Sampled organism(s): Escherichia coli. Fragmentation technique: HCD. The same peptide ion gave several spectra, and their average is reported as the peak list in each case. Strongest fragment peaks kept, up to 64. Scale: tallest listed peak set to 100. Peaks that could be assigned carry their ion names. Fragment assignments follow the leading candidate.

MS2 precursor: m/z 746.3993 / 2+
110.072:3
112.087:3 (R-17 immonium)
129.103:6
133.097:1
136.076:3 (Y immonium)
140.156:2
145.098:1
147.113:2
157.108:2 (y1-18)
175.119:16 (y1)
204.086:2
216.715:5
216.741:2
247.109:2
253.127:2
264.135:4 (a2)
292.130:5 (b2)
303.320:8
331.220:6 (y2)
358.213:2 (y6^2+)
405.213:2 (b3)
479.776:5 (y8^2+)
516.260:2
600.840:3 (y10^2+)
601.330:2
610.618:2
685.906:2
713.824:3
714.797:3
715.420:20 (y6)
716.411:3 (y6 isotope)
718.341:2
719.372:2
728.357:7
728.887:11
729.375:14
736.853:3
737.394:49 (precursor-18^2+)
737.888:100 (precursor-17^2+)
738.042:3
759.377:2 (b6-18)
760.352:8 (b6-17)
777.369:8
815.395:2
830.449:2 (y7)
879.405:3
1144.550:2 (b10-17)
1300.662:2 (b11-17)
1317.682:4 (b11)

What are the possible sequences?
QYIEKDAALERR, probability 99%